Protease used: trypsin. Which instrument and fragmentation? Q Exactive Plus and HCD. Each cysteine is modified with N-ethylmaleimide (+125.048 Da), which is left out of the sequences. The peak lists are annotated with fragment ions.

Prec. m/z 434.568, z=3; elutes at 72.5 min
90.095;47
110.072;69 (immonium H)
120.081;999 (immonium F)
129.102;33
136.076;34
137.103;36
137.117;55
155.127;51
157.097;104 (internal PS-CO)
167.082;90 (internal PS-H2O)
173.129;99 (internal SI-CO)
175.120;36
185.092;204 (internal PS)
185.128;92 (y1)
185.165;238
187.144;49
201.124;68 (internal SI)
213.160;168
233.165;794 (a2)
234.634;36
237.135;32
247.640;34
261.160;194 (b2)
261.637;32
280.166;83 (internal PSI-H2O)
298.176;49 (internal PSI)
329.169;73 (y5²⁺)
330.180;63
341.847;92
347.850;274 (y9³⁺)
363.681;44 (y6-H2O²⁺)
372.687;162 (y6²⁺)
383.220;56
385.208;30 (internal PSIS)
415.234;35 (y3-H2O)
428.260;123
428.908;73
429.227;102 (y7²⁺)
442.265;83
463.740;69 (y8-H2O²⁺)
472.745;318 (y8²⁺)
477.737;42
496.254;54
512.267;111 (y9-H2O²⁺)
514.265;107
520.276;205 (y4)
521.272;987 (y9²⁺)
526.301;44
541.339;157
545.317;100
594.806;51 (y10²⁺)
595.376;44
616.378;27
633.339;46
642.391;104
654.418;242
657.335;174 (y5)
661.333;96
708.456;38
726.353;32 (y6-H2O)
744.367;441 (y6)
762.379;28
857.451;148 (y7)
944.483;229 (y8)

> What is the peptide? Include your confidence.
IFPSISHSTFR(+10)
Confidence in the match: very high, 99%